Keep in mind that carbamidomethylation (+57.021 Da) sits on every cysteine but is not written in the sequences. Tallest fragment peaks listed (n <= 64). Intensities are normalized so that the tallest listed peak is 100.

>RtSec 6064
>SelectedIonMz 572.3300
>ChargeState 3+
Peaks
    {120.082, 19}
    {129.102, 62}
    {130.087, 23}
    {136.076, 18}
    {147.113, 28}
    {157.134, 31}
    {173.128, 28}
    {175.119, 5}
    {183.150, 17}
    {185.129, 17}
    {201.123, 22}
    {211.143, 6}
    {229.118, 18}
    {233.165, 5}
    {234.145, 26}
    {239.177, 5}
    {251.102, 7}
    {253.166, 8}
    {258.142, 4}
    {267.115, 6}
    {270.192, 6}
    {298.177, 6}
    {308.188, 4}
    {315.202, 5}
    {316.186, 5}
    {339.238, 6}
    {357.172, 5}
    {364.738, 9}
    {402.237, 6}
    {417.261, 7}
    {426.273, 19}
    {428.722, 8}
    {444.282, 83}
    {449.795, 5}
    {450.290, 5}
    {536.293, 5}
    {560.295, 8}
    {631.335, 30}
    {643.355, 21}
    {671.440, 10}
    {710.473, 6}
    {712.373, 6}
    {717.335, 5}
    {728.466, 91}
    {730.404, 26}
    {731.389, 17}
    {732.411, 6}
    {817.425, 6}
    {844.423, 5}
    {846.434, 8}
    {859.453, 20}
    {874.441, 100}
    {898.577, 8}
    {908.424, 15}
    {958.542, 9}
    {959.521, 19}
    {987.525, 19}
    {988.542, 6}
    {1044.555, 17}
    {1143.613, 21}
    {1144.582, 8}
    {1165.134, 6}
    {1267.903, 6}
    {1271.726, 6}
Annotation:
120.082	immonium F
129.102	y1-H2O
130.087	y1-NH3
147.113	y1
173.128	int IS-CO
183.150	int PI-CO
201.123	int IS
211.143	int PI
234.145	y2
253.166	b2-NH3
270.192	b2
298.177	int PIS
339.238	int KPI
364.738	y7²⁺
417.261	b3
426.273	y4-H2O
428.722	b8-H2O²⁺
444.282	y4
449.795	y9²⁺
643.355	b5
671.440	y6
712.373	b6-H2O
728.466	y7
732.411	b14-H2O²⁺
817.425	b7
874.441	b8
898.577	y9
987.525	b9
1044.555	b10
1143.613	b11
1271.726	b12
Sequence: IRFPESSGIGVKPISK (confidence 0.90)
Precursor mass error: -5.6 ppm
Cleavages seen: 11 of 15
Source protein: Isocitrate dehydrogenase [NADP] (icd, P56063)
Location: 197-212
Taxon: Helicobacter pylori
Observed mass: 1713.968 Da
Stretches of unproven order: I1-R2, P4-E5, P13-I14

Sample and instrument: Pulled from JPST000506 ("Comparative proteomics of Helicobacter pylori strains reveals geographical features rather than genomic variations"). Conditions of this sample: organism: Helicobacter pylori. Protein digestion was performed with trypsin.